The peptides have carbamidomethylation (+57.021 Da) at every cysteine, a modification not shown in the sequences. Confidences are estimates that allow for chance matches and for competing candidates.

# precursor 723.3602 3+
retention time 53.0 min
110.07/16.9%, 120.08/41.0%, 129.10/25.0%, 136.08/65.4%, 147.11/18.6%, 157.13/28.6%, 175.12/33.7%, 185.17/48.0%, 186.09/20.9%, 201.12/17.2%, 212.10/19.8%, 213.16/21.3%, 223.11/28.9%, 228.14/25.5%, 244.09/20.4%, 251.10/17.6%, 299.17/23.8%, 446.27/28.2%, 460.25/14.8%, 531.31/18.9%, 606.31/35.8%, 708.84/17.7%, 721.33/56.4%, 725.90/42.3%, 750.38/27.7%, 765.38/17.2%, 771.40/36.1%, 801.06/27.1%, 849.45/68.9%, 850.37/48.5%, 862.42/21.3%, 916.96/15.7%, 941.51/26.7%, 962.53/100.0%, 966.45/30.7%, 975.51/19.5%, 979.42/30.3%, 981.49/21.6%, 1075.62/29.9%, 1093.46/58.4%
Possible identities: {"LVDVAHDVIINEEDCGTLR": "99%"}
Mods: only the fixed ones
Molecular formula: C91H150N26O33S
Error: +0.4 ppm
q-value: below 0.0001
Measured neutral mass: 2167.059 Da
Order not fixed by the main ion series: L1-V2, D3-D7, G16-L18
Interpreted peaks: 175.12 -> y1+ +R; 446.27 -> y4+ +GTL; 606.31 -> y5+ +C; 721.33 -> y6+ +D; 850.37 -> y7+ +E; 979.42 -> y8+ +E; 1093.46 -> y9+ +N; 213.16 -> b2+ +LV; 750.38 -> b7+; 849.45 -> b8+ +V; 962.53 -> b9+ +I; 1075.62 -> b10+ +I; 185.17 -> a2+; 228.14 -> IN internal; 244.09 -> NE internal; 110.07 -> Imm-H

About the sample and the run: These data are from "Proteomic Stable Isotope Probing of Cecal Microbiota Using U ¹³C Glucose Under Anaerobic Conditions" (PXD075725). Peptides were produced with trypsin as the protease. Data were collected with HCD fragmentation on Orbitrap Fusion Lumos.